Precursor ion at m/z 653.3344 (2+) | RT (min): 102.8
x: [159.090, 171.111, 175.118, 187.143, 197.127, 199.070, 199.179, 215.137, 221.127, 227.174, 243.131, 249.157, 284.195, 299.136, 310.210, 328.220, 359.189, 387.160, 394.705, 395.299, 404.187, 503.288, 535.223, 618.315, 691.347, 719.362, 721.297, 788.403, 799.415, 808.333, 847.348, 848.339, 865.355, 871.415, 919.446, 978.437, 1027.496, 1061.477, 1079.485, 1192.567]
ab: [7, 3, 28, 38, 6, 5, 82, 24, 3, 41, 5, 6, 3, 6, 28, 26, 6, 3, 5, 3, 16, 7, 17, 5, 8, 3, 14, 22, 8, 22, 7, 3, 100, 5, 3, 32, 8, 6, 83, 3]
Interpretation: LITLGSWMGGDR
Chance of being right: 50%
Lower-ranked matches: LLTLGSWMGGDR 50%
The I/L forms fit the peaks equally well.
Measured neutral mass: 1304.654 Da
Fragment ions under the best match: 159.090 (immonium W); 171.111 (internal-LG); 175.118 (y1+); 187.143 (internal-IT-CO); 197.127 (internal-IT-H2O); 199.179 (a2+); 215.137 (internal-IT); 227.174 (b2+); 310.210 (b3-H2O+); 328.220 (b3+); 359.189 (internal-TLGS); 387.160 (y4-NH3+); 404.187 (y4+); 535.223 (y5+); 721.297 (y6+); 808.333 (y7+); 847.348 (y8-H2O+); 865.355 (y8+); 978.437 (y9+); 1061.477 (y10-H2O+); 1079.485 (y10+); 1192.567 (y11+)

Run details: Enzymatic digestion was performed using trypsin. Instrument | Q Exactive.